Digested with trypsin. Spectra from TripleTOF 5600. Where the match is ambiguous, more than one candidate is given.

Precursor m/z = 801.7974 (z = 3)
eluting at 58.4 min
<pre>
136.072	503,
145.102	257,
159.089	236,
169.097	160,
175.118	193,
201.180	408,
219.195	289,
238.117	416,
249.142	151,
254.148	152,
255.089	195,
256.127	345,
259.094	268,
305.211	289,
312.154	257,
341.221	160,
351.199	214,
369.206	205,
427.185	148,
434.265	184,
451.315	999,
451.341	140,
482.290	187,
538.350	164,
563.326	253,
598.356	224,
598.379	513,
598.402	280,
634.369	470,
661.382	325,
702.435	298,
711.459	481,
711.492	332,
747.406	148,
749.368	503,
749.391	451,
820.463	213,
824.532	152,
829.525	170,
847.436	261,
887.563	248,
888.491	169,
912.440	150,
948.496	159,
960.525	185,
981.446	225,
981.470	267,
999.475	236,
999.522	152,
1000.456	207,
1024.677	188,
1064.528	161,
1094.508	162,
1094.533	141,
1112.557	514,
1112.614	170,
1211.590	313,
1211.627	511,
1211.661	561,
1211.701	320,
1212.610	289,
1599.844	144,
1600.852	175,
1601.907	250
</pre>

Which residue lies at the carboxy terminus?
Lysine, written K.

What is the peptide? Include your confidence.
- [+304.2054]-WEEYSLVPASLILFK[+304.2054] (confidence 0.99)

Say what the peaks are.
451.315: y1 | 1112.557: b6 | 598.379: y2 | 1211.627: b7 | 749.368: b3 | 711.459: y3 | 238.117: internal PAS-H2O | 256.127: internal PAS | 305.211: cleaved tag | 981.470: b5-H2O | 999.475: b5 | 1024.677: y6 | 912.440: b4 | 1094.533: b6-H2O

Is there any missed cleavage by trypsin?
Count: 0.

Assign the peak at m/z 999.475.
m/z 999.475 represents b5, namely the first 5 residues (WEEYS), charge 1+.